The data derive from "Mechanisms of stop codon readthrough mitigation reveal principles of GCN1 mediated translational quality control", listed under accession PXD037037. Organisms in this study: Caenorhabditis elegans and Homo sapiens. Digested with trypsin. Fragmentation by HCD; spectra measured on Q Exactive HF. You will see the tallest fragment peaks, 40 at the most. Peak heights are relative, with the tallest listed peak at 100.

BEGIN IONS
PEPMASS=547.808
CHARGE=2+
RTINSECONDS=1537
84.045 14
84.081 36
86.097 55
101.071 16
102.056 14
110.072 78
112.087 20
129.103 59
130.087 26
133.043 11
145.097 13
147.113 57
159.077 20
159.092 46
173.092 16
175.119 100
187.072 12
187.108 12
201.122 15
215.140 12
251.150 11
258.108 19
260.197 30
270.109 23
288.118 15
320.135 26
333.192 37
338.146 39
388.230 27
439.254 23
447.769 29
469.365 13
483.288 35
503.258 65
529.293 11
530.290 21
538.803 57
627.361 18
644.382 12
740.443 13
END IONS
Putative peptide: EAHLEIARR
Probability correct: 99%
Modified residues: none | Molecular formula: C46H79N17O14 | Explained intensity: 48% | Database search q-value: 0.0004 | Protein match: NADH dehydrogenase [ubiquinone] 1 beta subcomplex subunit 11, mitochondrial (ndub-11, O44509) | Protein's organism: Caenorhabditis elegans
Peak identities: 84.045 [imm(E-H2O)] | 86.097 [imm(L/I)] | 102.056 [a1+] | 110.072 [imm(H)] | 112.087 [imm(R-NH3)] | 173.092 [a2+] | 175.119 [y1+] | 251.150 [int HL] | 320.135 [b3-H2O+] | 338.146 [b3+] | 439.254 [y7-NH3++] | 447.769 [y7++] | 483.288 [y8++] | 538.803 [prec-H2O++] | 627.361 [y5-NH3+] | 644.382 [y5+] | 740.443 [y6-NH3+]